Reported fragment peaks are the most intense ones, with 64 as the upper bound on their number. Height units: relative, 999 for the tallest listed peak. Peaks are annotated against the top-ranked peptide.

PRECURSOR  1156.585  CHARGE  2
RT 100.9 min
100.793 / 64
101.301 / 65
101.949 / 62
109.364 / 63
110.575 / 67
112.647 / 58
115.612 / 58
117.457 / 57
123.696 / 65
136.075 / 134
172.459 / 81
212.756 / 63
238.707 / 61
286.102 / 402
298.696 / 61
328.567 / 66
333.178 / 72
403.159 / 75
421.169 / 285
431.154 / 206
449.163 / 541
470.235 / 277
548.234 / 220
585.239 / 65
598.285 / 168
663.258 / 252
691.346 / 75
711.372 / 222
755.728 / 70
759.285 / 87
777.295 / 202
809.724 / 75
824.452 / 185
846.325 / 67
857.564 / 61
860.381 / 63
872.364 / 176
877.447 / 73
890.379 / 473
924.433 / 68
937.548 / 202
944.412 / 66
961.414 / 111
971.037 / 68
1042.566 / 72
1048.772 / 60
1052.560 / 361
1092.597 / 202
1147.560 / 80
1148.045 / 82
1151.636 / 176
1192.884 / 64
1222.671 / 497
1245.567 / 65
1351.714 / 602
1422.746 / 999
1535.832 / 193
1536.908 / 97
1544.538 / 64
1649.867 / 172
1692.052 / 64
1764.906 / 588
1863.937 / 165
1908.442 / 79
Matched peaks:
- y3 +ADK, 333.18
- y4 +H, 470.24
- y5 +Q, 598.29
- y6 +L, 711.37
- y7 +L, 824.45
- y8 +L, 937.55
- y9 +D, 1052.56
- y10 +V, 1151.64
- y11 +A, 1222.67
- y12 +E, 1351.71
- y13 +A, 1422.75
- y14 +L, 1535.83
- y15 +N, 1649.87
- y16 +D, 1764.91
- y17 +V, 1863.94
- b3 +(ac)-ADG, 286.10
- b4 +Y, 449.16
- b5 +V, 548.23
- b6 +D, 663.26
- b7 +N, 777.30
- b8 +L, 890.38
- b9 +A, 961.41
- b4-H2O, 431.15
- b7-H2O, 759.29
- b8-H2O, 872.36
- b9-NH3, 944.41
- a4, 421.17
- prec-H2O(2+), 1147.56
- prec-NH3(2+), 1148.05
- imm Y, 136.08
Putative IDs:
- (ac)-ADGYVDNLAEAVDLLLQHADK | 0.90
Mods: acetylation on the N-terminus; Bonds covered: 16 of 20; From protein: Phospholysine phosphohistidine inorganic pyrophosphate phosphatase (LHPP, Q9H008); Location: 250-270

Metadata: Species of origin: Homo sapiens. Proteins were subjected to digestion with trypsin. Fragmentation technique: HCD.